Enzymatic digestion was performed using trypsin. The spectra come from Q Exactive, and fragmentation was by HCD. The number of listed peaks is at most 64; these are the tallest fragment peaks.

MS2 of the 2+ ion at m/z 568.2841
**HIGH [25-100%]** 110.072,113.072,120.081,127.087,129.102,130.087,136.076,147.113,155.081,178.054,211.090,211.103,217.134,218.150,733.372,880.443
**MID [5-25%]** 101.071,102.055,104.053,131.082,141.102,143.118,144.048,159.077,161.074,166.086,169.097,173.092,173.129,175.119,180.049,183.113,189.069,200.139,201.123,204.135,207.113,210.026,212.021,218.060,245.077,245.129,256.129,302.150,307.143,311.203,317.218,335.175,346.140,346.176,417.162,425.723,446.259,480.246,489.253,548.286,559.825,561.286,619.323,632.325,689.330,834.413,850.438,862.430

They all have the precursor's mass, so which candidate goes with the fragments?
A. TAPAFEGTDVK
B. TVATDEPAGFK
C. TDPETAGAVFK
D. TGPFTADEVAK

D
The b and y ion matches total 2 for A, 2 for B, 1 for C and 11 for D.

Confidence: near certain
Identified fragments: 102.055 -> E immonium | 120.081 -> F immonium | 129.102 -> y1-H2O | 130.087 -> y1-NH3 | 131.082 -> a2 | 147.113 -> y1 | 159.077 -> b2 | 200.139 -> y2-H2O | 201.123 -> y2-NH3 | 218.150 -> y2 | 256.129 -> b3 | 302.150 -> int. GPF | 317.218 -> y3 | 346.176 -> int. PFT | 417.162 -> int. TADE | 446.259 -> y4 | 480.246 -> y9-H2O²⁺ | 489.253 -> y9²⁺ | 561.286 -> y5 | 632.325 -> y6 | 733.372 -> y7 | 862.430 -> y8-H2O | 880.443 -> y8